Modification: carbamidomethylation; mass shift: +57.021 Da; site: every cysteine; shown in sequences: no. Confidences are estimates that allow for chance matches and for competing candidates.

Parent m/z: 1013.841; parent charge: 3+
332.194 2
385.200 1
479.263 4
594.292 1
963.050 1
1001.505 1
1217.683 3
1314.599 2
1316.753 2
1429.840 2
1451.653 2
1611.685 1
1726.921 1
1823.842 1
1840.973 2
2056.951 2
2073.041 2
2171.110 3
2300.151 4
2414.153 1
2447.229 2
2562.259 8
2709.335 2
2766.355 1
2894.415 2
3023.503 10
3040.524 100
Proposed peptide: EVLAGRPLFPHVLCHNCAVEFNFGQK (confidence 90%)
Modifications: only the fixed ones; Elemental formula: C137H207N39O36S2; Intensity explained: 17%; Bonds covered: 12 of 25; Protein's organism: Homo sapiens; Measured neutral mass: 3038.501 Da
Interpreted peaks: {"332.194": "y3", "479.263": "y4", "2056.951": "y17", "2414.153": "y20", "1217.683": "b11", "1316.753": "b12", "1429.840": "b13", "1726.921": "b15", "1840.973": "b16", "2171.110": "b19", "2300.151": "b20", "2447.229": "b21"}

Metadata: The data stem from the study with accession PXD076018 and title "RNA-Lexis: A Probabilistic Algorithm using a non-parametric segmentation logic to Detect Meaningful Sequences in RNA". Organism of origin: Homo sapiens. Proteolysis was carried out with trypsin. Acquisition instrument: Orbitrap Exploris 480. Peaks come from MaxQuant's processed lists, in which most multiply charged fragments are given as 1+.